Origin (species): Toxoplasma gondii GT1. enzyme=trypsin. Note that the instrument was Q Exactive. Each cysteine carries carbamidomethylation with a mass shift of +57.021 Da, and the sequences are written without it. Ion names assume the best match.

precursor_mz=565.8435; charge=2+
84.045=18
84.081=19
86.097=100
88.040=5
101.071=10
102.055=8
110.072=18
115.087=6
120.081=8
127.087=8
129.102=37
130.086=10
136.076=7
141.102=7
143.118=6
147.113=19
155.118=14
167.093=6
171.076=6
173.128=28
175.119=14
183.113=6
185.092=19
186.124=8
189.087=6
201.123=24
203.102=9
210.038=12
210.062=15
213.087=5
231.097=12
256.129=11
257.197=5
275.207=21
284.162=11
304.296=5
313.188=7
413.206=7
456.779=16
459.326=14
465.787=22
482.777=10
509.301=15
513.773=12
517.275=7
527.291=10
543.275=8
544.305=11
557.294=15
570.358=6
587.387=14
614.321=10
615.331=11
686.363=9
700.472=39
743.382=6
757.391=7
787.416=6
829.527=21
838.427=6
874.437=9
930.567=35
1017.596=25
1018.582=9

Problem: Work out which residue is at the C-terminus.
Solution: K, lysine.

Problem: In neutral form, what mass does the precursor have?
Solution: 1129.672 Da, the result of (m/z minus 1.00728) times 2.

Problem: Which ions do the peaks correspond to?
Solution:
mz,ion
84.045,Imm-E-H2O
84.081,Imm-K-NH3
86.097,Imm-L/I
101.071,Imm-Q
102.055,Imm-E
129.102,y1-H2O
130.086,y1-NH3
147.113,y1
171.076,int(ST-H2O)
173.128,a2
183.113,b2-H2O
189.087,int(ST)
201.123,b2
203.102,int(TE-CO)
213.087,int(TE-H2O)
231.097,int(TE)
257.197,y2-H2O
275.207,y2
284.162,b3-H2O
313.188,int(LQA)
413.206,b4-H2O
456.779,y8-H2O^2+
459.326,y4
465.787,y8^2+
509.301,y9^2+
544.305,b5
570.358,y5-NH3
587.387,y5
700.472,y6
743.382,b7
829.527,y7
930.567,y8
1017.596,y9

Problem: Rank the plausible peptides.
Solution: LSTELQAIKK
Match probability: 99%
Competing matches: none found

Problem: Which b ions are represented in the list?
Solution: b2, b5 and b7.

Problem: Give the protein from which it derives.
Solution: NAD/NADP octopine/nopaline dehydrogenase, alpha-helical domain-containing protein (TGGT1_290200, S7VXT3), residues 265 to 274.

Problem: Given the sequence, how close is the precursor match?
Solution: Error +1.6 ppm vs. calculated m/z 565.8426.